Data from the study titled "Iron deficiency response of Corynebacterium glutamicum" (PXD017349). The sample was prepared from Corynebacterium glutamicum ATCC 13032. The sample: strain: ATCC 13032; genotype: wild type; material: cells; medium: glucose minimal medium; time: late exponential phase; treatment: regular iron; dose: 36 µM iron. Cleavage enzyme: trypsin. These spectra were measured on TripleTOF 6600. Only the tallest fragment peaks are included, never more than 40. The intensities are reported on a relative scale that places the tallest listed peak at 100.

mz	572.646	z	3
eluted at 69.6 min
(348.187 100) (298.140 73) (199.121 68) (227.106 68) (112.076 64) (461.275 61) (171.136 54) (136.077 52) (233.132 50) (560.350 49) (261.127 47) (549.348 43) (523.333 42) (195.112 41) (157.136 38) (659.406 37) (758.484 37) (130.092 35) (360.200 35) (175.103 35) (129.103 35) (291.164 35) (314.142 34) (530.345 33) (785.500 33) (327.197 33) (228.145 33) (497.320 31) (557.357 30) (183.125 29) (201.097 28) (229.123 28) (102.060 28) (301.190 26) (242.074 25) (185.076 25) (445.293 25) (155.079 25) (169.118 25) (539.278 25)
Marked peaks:
mz,ion
291.164,y3
348.187,y4
461.275,y5
560.350,y6
659.406,y7
758.484,y8
129.103,y1-H2O
157.136,a2
298.140,int(PEA)
136.077,imm(Y)
Candidates:
#1 IAESPEAPYVVVLGGSK | good
Modified residues: none; Explained intensity: 32%; Backbone bonds with an ion: 6 of 16; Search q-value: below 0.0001; Protein: Phosphoglycerate kinase (pgk, Q01655); Neutral mass: 1714.916 Da; Residues whose order the peaks leave open: I1-Y9, G15-K17